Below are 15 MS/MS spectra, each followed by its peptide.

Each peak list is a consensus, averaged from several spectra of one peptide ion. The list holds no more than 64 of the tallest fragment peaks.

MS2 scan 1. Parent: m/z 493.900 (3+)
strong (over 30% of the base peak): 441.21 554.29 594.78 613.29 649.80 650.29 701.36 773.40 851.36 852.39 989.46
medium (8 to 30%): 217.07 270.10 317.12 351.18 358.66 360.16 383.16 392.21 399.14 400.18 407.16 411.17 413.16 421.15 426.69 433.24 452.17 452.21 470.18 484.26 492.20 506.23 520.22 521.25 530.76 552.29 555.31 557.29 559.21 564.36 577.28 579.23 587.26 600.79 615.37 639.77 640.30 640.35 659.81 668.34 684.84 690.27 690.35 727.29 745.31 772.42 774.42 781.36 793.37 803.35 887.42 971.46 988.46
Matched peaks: 701.36 (y5), 441.21 (y3), 650.29 (y11-NH3(2+)), 554.29 (y4), 594.78 (y10(2+)), 649.80 (y11-H2O(2+)), 887.42 (y7), 988.46 (y8), 351.18 (y5(2+)), 492.20 (b4), 521.25 (y9-H2O(2+)), 690.27 (b6-H2O)
Possible peptides: {"YQEATDAFLHER": "99%"}

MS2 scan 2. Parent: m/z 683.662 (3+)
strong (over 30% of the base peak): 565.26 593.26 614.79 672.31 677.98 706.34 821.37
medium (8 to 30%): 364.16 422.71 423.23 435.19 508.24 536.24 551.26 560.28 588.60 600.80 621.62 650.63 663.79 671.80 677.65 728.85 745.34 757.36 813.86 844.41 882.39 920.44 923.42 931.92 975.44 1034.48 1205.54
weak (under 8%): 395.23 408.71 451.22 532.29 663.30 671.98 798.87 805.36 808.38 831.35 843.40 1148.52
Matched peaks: 821.37 (y8), 677.98 (parent-NH3(3+)), 672.31 (b12(2+)), 593.26 (y6), 614.79 (b11(2+)), 565.26 (b10(2+)), 706.34 (y7), 677.65 (parent-H2O(3+)), 813.86 (y15(2+)), 728.85 (b13(2+)), 650.63 (y18(3+)), 882.39 (y16(2+)), 920.44 (y9), 844.41 (b7), 508.24 (b9(2+)), 671.80 (y13(2+)), 621.62 (y17(3+)), 423.23 (b4), 588.60 (y16(3+)), 745.34 (y14(2+)), 364.16 (y3), 1034.48 (y10), 536.24 (y5), 560.28 (b5), 931.92 (y17(2+)), 435.19 (y4), 663.79 (b12-NH3(2+)), 975.44 (y18(2+)), 422.71 (b7(2+)), 923.42 (b17(2+)), 1205.54 (y12), 757.36 (b14(2+)), 395.23 (a4), 798.87 (b15-H2O(2+)), 532.29 (a5), 451.22 (b8(2+)), 805.36 (y15-NH3(2+)), 663.30 (b12-H2O(2+)), 843.40 (b16(2+)), 1148.52 (y11)
Possible peptides: {"VSVHHFHGNNVDLGTAC[Carbamidomethyl]GK": "99%"}

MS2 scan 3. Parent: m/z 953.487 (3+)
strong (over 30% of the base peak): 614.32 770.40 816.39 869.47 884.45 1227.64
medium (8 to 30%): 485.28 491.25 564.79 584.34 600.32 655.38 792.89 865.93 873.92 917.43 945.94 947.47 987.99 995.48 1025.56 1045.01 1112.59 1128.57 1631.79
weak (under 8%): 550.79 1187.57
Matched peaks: 816.39 (y17(2+)), 614.32 (b10(2+)), 869.47 (y9), 1227.64 (b10), 884.45 (b7), 770.40 (y8), 485.28 (y5), 564.79 (b9(2+)), 1025.56 (y11), 995.48 (b18(2+)), 1112.59 (y12), 655.38 (y7), 1045.01 (b19(2+)), 1128.57 (b9), 584.34 (y6), 917.43 (b16(2+)), 987.99 (y20(2+)), 873.92 (b15(2+)), 865.93 (y18(2+)), 947.47 (parent-H2O(3+)), 491.25 (b8(2+)), 1631.79 (y17), 945.94 (b17(2+)), 1187.57 (b22(2+))
Possible peptides: {"YQERPPLPFVPGSDYSGVVDAVGPGVR": "90%"}

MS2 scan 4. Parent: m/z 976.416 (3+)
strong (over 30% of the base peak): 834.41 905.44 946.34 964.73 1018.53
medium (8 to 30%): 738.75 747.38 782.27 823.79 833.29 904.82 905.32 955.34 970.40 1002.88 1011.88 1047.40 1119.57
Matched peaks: 905.44 (y9), 834.41 (y8), 1018.53 (y10), 946.34 (b18-H2O(2+)), 1011.88 (b19(2+)), 1002.88 (b19-H2O(2+)), 782.27 (b14(2+)), 1047.40 (b20(2+)), 905.32 (b17(2+) isotope), 955.34 (b18(2+)), 1119.57 (y11), 738.75 (b13(2+)), 970.40 (parent-H2O(3+)), 823.79 (b15-H2O(2+)), 747.38 (y7), 904.82 (b17(2+))
Possible peptides: {"VC[Carbamidomethyl]SHEDEDSSSDQSTGSTIASDSDAVLK": "90%"}

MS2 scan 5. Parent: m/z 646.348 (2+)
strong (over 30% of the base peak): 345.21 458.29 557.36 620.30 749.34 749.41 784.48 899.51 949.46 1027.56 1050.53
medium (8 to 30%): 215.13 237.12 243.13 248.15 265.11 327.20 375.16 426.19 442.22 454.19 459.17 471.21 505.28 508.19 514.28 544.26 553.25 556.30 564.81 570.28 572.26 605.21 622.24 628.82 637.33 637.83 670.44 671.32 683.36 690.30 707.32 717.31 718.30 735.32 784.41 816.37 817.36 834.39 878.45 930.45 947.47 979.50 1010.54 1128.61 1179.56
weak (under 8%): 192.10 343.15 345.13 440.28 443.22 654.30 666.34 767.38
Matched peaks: 345.21 (y3), 899.51 (y8), 1027.56 (y9), 458.29 (y4), 557.36 (y5), 784.48 (y7), 1128.61 (y10), 670.44 (y6), 1010.54 (y9-NH3), 637.83 (parent-NH3(2+)), 735.32 (b6), 637.33 (parent-H2O(2+)), 834.39 (b7), 564.81 (y10(2+)), 718.30 (b6-NH3), 514.28 (y9(2+)), 505.28 (y9-H2O(2+)), 237.12 (a2), 622.24 (b5), 817.36 (b7-NH3), 375.16 (b3-H2O), 707.32 (a6), 947.47 (b8), 508.19 (b4), 605.21 (b5-NH3), 265.11 (b2), 556.30 (y10-NH3(2+)), 442.22 (DNIV internal), 327.20 (y3-H2O), 816.37 (b7-H2O), 471.21 (QDNI internal), 248.15 (y2), 930.45 (b8-NH3), 717.31 (b6-H2O), 459.17 (TQDN internal), 343.15 (DNI internal), 440.28 (y4-H2O), 345.13 (TQD internal)
Possible peptides: {"YTQDNIVLPTK": "99%"}

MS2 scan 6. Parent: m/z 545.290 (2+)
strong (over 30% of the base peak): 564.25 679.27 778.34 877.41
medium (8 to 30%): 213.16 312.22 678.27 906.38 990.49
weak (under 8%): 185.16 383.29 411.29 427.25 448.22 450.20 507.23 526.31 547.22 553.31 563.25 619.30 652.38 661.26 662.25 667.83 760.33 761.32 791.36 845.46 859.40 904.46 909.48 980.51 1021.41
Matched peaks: 778.34 (y8), 679.27 (y7), 877.41 (y9), 564.25 (y6), 312.22 (b3), 213.16 (b2), 990.49 (y10), 507.23 (y5), 185.16 (a2), 760.33 (y8-H2O), 662.25 (y7-NH3), 661.26 (y7-H2O), 450.20 (y4), 761.32 (y8-NH3), 859.40 (y9-H2O), 547.22 (y6-NH3), 526.31 (b5), 383.29 (a4), 411.29 (b4), 427.25 (LVVD internal)
Possible peptides: {"VLVVDGGGSMR": "99%"}

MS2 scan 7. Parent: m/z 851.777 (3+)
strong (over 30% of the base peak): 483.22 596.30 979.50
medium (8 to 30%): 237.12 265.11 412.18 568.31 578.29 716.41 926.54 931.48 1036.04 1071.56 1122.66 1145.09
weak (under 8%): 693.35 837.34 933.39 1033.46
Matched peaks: 979.50 (y17(2+)), 596.30 (b5), 483.22 (b4), 716.41 (y6), 926.54 (y8), 412.18 (b3), 578.29 (b5-H2O), 1145.09 (y20(2+)), 568.31 (a5), 1036.04 (y18(2+)), 1071.56 (y19(2+)), 237.12 (a2), 1122.66 (y10), 265.11 (b2), 693.35 (b6)
Possible peptides: {"TYFALPPDYSFEPVPLPPLPHR": "90%"}

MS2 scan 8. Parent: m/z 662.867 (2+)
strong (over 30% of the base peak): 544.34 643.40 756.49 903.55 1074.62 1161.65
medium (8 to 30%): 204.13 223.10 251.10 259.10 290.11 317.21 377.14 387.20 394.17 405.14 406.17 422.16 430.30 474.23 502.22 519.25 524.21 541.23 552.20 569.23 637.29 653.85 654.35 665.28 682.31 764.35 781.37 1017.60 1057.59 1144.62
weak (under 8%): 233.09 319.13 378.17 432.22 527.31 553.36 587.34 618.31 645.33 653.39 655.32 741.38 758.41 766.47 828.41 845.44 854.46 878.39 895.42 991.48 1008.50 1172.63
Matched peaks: 756.49 (y7), 643.40 (y6), 544.34 (y5), 903.55 (y8), 1074.62 (y10), 1161.65 (y11), 317.21 (y3), 569.23 (b5), 1017.60 (y9), 541.23 (a5), 552.20 (b5-NH3), 223.10 (a2), 654.35 (parent-NH3(2+)), 422.16 (b4), 430.30 (y4), 251.10 (b2), 665.28 (b6-NH3), 204.13 (y2), 653.85 (parent-H2O(2+)), 1144.62 (y11-NH3), 290.11 (b3-H2O), 405.14 (b4-NH3), 682.31 (b6), 406.17 (SGNF internal), 764.35 (b7-NH3), 1057.59 (y10-NH3), 259.10 (SGN internal), 781.37 (b7), 394.17 (a4), 1008.50 (b9), 527.31 (y5-NH3), 319.13 (GNF internal), 233.09 (b2-H2O), 991.48 (b9-NH3), 895.42 (b8), 878.39 (b8-NH3), 432.22 (GNFL internal)
Possible peptides: {"YSGNFLVNLLGK": "99%"}

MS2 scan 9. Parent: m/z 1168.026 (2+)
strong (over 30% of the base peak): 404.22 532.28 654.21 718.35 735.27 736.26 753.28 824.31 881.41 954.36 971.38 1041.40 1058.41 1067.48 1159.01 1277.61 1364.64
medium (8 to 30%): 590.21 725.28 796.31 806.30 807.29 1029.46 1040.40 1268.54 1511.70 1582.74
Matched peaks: 753.28 (b6), 971.38 (b8), 1058.41 (b9), 824.31 (b7), 1277.61 (y10), 1364.64 (y11), 718.35 (y5), 654.21 (b5), 881.41 (y6), 1067.48 (y8), 532.28 (y4), 954.36 (b8-NH3), 1159.01 (parent-H2O(2+)), 735.27 (b6-H2O), 404.22 (y3), 725.28 (a6), 807.29 (b7-NH3), 1029.46 (y17(2+)), 806.30 (b7-H2O), 1511.70 (y12), 1040.40 (b9-H2O), 1268.54 (b11), 796.31 (a7), 1582.74 (y13)
Possible peptides: {"YNTC[Carbamidomethyl]DVAFSPLGEYWQQTR": "99%"}

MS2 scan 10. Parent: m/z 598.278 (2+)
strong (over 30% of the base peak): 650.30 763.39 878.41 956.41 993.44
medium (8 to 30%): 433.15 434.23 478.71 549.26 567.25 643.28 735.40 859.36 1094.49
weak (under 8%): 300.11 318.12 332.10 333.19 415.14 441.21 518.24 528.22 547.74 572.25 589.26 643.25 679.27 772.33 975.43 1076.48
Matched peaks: 993.44 (y8), 650.30 (y5), 878.41 (y7), 763.39 (y6), 1094.49 (y9), 549.26 (y4), 433.15 (b4), 434.23 (y3), 589.26 (parent-H2O(2+)), 332.10 (TDD internal), 333.19 (y2), 547.74 (y9(2+)), 975.43 (y8-H2O), 300.11 (b3-H2O), 318.12 (b3), 528.22 (b5-H2O), 415.14 (b4-H2O), 1076.48 (y9-H2O)
Possible peptides: {"TTDDITDTWK": "99%"}

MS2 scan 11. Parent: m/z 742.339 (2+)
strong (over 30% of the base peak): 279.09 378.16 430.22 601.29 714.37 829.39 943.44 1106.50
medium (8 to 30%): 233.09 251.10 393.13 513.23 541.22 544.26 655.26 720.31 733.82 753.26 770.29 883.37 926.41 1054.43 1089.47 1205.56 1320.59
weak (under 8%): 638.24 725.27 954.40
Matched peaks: 943.44 (y9), 1106.50 (y10), 601.29 (y6), 430.22 (y4), 829.39 (y8), 279.09 (b2), 714.37 (y7), 378.16 (b3), 1205.56 (y11), 544.26 (y5), 770.29 (b6), 753.26 (b6-NH3), 251.10 (a2), 513.23 (a4), 733.82 (parent-NH3(2+)), 541.22 (b4), 926.41 (y9-NH3), 1320.59 (y12), 1089.47 (y10-NH3), 393.13 (YND internal), 655.26 (b5), 883.37 (b7), 1054.43 (b9), 638.24 (b5-NH3)
Possible peptides: {"YDVYNDLGNPDAK": "99%"}

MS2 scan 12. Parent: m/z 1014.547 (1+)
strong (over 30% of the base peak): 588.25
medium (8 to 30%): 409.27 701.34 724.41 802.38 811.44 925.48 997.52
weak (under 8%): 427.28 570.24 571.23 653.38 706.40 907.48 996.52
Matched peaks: 588.25 (y6), 724.41 (b7), 701.34 (y7), 802.38 (y8), 811.44 (b8), 925.48 (b9), 996.52 (parent-H2O), 907.48 (b9-H2O), 653.38 (b6), 571.23 (y6-NH3), 706.40 (b7-H2O), 427.28 (b4), 570.24 (y6-H2O)
Possible peptides: {"VITLPEASNA": "99%"}

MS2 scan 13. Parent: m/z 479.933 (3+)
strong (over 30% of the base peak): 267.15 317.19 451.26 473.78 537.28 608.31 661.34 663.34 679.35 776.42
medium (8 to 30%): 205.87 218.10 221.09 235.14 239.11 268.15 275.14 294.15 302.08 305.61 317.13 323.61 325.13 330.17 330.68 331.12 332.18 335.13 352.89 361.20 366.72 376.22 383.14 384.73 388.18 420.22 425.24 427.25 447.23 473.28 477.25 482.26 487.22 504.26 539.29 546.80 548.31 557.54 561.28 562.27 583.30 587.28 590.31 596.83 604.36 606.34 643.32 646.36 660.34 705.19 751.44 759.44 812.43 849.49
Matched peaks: 537.28 (y5), 679.35 (y7), 608.31 (y6), 317.19 (y3), 759.44 (b8), 235.14 (a2), 812.43 (b9-H2O), 376.22 (b3)
Possible peptides: {"YVILGGGVAAGYAAR": "90%"}

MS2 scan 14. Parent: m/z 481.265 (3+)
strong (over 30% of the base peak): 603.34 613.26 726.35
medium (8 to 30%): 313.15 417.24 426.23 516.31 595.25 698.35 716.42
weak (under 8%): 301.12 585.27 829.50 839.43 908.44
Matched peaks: 603.34 (y5), 726.35 (b6), 613.26 (b5), 417.24 (y3), 716.42 (y6), 516.31 (y4), 595.25 (b5-H2O), 426.23 (PTNL internal), 313.15 (PTN internal), 698.35 (a6), 301.12 (b2), 585.27 (a5), 908.44 (b8-H2O), 839.43 (b7), 829.50 (y7)
Possible peptides: {"YHPTNLLSVIER": "99%"}

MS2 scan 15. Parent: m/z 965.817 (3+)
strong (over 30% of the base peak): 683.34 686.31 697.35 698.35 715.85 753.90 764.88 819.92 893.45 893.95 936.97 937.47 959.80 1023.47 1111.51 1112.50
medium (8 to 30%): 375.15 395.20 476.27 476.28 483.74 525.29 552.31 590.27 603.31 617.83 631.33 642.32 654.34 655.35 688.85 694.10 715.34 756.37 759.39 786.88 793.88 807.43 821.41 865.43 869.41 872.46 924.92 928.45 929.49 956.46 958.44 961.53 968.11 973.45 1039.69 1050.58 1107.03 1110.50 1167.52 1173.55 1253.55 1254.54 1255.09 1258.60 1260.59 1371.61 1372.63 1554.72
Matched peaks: 683.34 (b6), 893.95 (b17(2+) isotope), 937.47 (b18(2+) isotope), 959.80 (parent-H2O(3+)), 1023.47 (y9), 819.92 (b16(2+)), 936.97 (b18(2+)), 893.45 (b17(2+)), 697.35 (b14-H2O(2+)), 753.90 (b15-H2O(2+)), 686.31 (y12(2+)), 973.45 (y18(2+)), 1107.03 (b22(2+)), 552.31 (y4), 603.31 (b12-H2O(2+)), 1371.61 (y12), 928.45 (b18-NH3(2+)), 525.29 (b10(2+)), 483.74 (y8(2+)), 655.35 (a6), 1372.63 (y12 isotope), 956.46 (b19-H2O(2+)), 869.41 (y7), 1554.72 (y14-NH3), 1110.50 (y10)
Possible peptides: {"VHSM[Oxidation]VLPGLVSSTSINFSGPGEMYTLR": "90%"}

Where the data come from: Origin (species): Zea mays. Fragmentation by CID.